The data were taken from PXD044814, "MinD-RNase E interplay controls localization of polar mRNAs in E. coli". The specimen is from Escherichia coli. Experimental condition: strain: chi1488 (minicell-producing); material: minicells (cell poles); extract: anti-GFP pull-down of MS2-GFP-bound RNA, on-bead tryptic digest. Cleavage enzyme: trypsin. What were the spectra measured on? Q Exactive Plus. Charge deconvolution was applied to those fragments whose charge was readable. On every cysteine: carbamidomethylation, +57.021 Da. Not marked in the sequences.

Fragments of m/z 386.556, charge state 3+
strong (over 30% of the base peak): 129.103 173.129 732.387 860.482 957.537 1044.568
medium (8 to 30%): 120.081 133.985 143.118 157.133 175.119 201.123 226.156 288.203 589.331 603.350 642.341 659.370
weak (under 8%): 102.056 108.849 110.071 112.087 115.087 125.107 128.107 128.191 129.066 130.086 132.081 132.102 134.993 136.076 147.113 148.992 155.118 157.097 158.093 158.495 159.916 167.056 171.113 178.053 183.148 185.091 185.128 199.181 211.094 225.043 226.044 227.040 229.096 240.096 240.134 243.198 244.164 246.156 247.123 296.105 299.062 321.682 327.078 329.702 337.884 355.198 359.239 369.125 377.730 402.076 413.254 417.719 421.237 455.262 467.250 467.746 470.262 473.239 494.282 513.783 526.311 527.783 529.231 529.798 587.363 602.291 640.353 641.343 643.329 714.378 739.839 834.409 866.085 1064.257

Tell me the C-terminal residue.
R = arginine.

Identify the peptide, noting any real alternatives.
LSPKESEVLR
Match confidence: 0.99
Next best: n/a

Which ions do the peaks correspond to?
y1 +R	175.119
y2 +L	288.203
y5 +SEV	603.350
y6 +E	732.387
y7 +K	860.482
y8 +P	957.537
y9 +S	1044.568
b2 +LS	201.123
b6	642.341
y1-NH3	158.093
y6-H2O	714.378
y8-H2O++	470.262
y9-H2O++	513.783
a2	173.129
int(SP-CO)	157.097
int(SP)	185.091
int(PK)	226.156
int(PKE)	355.198
E immonium	102.056
R-NH3 immonium	112.087

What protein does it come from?
Transcriptional regulatory protein RcsB (rcsB, P69409), residues 151 to 160.

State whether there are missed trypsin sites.
1 missed, following K4.

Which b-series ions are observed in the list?
b2 and b6.